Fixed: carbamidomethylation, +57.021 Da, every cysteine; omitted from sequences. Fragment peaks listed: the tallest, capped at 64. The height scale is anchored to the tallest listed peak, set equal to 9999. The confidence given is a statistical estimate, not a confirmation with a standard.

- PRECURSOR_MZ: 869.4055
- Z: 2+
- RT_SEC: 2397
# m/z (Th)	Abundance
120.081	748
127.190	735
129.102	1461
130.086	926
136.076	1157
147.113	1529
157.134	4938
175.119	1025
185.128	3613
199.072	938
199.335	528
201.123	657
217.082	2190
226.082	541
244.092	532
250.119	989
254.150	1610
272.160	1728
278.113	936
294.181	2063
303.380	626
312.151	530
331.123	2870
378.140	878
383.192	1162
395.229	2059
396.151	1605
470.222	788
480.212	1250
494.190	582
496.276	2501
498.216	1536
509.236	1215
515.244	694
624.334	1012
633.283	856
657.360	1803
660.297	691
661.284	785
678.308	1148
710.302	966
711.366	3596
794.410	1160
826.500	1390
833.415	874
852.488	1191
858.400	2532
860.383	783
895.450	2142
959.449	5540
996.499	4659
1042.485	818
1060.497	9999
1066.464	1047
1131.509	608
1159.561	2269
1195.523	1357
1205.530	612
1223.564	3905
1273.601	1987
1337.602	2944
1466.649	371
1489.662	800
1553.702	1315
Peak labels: 147.113: y1+, 294.181: y2+, 395.229: y3+, 496.276: y4+, 624.334: y5+, 711.366: y6+, 858.400: y7+, 959.449: y8+, 1060.497: y9+, 1223.564: y10+, 1337.602: y11+, 1466.649: y12+, 185.128: b2+, 272.160: b3+, 515.244: b5+, 678.308: b6+, 129.102: y1-H2O+, 130.086: y1-NH3+, 895.450: y8-CH4SO+, 996.499: y9-CH4SO+, 1042.485: y9-H2O+, 1159.561: y10-CH4SO+, 1273.601: y11-CH4SO+, 254.150: b3-H2O+, 383.192: b4-H2O+, 498.216: b5-NH3+, 660.297: b6-H2O+, 661.284: b6-NH3+, 157.134: a2+, 199.072: internal-SE-H2O, 201.123: internal-LS, 217.082: internal-SE, 226.082: internal-EN-H2O, 244.092: internal-EN, 250.119: internal-NY-CO, 278.113: internal-NY, 331.123: internal-SEN, 480.212: internal-NYTT, 494.190: internal-SENY, 120.081: imm(F), 136.076: imm(Y)
Likeliest peptide: ALSENYTTM(+15.99)SQTTFK 99%
Modifications: oxidation on M9; Formula: C74H116N18O28S; Intensity explained: 79%; Cleavages seen: 13 of 14; Precursor neutral mass: 1736.796 Da

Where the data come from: Enzyme used for proteolysis: trypsin. Fragmentation used: HCD.